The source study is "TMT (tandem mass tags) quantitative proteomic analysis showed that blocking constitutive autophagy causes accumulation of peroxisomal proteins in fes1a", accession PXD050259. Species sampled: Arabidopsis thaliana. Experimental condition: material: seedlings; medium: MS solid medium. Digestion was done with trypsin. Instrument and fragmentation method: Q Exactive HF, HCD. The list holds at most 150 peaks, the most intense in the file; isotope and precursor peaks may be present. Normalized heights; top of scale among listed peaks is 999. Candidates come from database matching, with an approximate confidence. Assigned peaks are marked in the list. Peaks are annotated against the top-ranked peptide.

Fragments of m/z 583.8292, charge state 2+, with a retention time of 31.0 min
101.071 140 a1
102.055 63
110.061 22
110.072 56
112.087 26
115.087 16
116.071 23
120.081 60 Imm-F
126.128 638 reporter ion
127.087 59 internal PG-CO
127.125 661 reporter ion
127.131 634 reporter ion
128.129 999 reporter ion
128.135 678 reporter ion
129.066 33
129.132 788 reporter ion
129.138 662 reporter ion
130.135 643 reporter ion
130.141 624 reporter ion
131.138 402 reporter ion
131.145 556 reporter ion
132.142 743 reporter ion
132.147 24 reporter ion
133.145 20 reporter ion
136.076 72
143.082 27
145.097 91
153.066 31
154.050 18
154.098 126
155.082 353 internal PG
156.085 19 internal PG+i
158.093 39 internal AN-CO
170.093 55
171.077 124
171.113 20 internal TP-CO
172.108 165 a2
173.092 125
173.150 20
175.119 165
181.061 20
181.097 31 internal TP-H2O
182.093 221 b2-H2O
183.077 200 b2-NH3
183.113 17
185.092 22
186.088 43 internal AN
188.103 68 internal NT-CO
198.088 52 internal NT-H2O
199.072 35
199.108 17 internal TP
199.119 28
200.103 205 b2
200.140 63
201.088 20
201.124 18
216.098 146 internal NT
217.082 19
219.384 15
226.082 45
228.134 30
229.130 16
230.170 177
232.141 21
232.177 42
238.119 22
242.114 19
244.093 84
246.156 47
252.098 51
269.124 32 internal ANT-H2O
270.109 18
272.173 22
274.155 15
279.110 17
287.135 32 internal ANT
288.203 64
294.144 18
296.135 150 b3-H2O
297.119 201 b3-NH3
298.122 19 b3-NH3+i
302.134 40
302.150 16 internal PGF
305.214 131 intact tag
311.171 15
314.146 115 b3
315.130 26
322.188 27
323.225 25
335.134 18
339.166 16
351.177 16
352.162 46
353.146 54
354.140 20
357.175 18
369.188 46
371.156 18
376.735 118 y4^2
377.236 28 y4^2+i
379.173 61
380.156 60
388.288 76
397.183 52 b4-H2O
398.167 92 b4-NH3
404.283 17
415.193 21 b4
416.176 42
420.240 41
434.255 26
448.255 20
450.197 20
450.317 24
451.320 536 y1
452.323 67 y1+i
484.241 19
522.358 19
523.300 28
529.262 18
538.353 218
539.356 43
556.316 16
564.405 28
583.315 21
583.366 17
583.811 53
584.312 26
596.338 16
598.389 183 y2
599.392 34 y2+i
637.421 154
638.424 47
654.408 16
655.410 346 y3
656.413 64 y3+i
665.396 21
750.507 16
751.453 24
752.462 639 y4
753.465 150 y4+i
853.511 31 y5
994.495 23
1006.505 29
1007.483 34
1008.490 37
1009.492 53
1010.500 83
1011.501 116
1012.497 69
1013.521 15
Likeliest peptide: QANTPGFK[TMTpro] (secure, 99%)
Molecular formula: C46[13C]7H84N12[15N]2O15 | Error: +1.9 ppm | Share of listed intensity explained: 76% | Neutral mass: 1165.644 Da | Residues whose order the peaks leave open: Q1-A2